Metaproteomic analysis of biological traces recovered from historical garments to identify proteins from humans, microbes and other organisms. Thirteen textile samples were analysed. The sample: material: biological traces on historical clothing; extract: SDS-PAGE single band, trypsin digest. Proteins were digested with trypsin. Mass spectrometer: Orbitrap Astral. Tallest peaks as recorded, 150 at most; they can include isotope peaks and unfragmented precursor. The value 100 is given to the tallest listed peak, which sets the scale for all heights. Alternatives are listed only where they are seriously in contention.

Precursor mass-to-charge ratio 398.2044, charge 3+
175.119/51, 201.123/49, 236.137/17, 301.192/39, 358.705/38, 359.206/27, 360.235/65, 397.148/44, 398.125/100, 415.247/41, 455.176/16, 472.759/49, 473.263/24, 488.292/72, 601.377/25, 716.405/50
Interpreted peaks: 175.12 [y(1)], 360.24 [y(3)], 488.29 [y(4)], 601.38 [y(5)], 301.19 [y(5)^2+], 716.41 [y(6)], 358.71 [y(6)^2+], 415.25 [y(7)^2+], 472.76 [y(8)^2+], 236.14 [y(4)-NH3^2+], 359.21 [y(6)^2+ isotope], 473.26 [y(8)^2+ isotope]
Best candidate: M[Oxidation]TDLDLQGKR (99%)
Molecular formula: C48H85N15O18S; Backbone bonds with an ion: 7 of 9; Order not fixed by the main ion series: M1-T2, G8-K9